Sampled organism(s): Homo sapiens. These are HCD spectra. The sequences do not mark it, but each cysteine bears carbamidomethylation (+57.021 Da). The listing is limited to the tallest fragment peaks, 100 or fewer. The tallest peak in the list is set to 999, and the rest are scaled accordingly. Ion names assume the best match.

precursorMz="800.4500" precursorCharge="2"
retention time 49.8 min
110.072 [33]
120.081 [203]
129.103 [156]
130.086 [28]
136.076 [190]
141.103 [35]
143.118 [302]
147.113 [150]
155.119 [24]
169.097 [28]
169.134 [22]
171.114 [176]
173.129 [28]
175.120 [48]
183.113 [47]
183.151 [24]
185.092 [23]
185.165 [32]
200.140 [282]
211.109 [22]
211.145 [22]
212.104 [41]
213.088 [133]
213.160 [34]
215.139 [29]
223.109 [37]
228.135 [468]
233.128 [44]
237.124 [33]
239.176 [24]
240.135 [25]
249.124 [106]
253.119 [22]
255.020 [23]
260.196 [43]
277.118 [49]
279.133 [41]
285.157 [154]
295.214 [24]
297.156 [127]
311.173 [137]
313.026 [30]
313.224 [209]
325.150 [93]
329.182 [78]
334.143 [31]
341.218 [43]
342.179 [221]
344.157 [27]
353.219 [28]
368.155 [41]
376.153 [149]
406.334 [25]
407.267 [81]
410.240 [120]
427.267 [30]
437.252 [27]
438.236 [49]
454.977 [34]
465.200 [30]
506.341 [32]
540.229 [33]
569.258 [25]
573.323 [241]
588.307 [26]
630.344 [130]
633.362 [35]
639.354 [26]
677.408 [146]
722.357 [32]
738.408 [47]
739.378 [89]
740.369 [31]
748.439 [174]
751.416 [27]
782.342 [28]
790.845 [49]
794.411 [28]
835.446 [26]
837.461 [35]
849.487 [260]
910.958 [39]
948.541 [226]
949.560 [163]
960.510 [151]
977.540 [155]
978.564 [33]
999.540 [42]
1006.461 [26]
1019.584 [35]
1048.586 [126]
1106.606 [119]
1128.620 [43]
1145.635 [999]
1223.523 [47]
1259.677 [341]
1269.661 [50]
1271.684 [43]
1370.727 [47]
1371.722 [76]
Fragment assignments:
  120.081 imm(F)
  129.103 y1-H2O
  130.086 y1-NH3
  141.103 internal PA-CO
  143.118 a2
  147.113 y1
  169.097 internal PA
  171.114 b2
  200.140 a3
  212.104 internal NP
  228.135 b3
  260.196 y2
  285.157 internal GIN
  297.156 internal PAQ
  313.224 a4
  341.218 b4
  342.179 internal AGNV
  344.157 internal TAGN
  407.267 y3
  437.252 b5-H2O
  438.236 b5-NH3
  506.341 y4
  573.323 y11^2
  630.344 y12^2
  677.408 y6
  748.439 y7
  751.416 b8
  835.446 b9-NH3
  849.487 y8
  960.510 y9-NH3
  977.540 y9
  1048.586 y10
  1128.620 y11-NH3
  1145.635 y11
  1259.677 y12
Leading candidate: GIGINPAQTAGNVFLK
Match probability: 0.99
Precursor mass error: +4.6 ppm
Bond coverage: 13 of 15
Order taken from the database: G1-I2, G11-N12